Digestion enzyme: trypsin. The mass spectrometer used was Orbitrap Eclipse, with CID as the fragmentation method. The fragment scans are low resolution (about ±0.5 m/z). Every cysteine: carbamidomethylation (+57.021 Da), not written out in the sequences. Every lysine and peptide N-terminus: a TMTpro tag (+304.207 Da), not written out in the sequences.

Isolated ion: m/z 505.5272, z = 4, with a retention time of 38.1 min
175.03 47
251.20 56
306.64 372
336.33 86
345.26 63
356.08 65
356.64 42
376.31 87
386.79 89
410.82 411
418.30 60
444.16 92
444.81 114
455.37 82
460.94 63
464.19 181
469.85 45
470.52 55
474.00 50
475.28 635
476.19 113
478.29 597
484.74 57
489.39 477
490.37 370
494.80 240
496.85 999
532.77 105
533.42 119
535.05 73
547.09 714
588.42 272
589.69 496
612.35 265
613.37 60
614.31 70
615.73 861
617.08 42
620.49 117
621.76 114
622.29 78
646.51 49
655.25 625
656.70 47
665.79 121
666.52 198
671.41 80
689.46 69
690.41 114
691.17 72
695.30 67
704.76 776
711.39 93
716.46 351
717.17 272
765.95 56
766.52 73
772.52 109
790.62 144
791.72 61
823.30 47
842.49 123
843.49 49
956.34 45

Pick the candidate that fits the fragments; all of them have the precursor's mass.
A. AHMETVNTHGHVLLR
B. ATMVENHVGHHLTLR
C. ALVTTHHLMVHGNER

C - ALVTTHHLMVHGNER.

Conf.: firm
Identified fragments:
- y1, 175.03
- y5++, 306.64
- b1, 376.31
- y10+++, 410.82
- y3, 418.30
- b6++ or b10-H2O+++, 464.19
- y4, 475.28
- y4 isotope, 476.19
- y8++ or y12+++, 478.29
- b2, 489.39
- b7++, 532.77
- y9++, 547.09
- b3, 588.42
- b8++, 589.69
- y5, 612.35
- y5 isotope, 613.37
- y10++ or b14+++, 615.73
- b9++, 655.25
- y11++, 665.79
- b4-H2O, 671.41
- b4, 689.46
- b10++, 704.76
- y6, 711.39
- y12++, 716.46
- y13++, 765.95
- b5-H2O, 772.52
- b5, 790.62
- b5 isotope, 791.72
- y7, 842.49
- y7 isotope, 843.49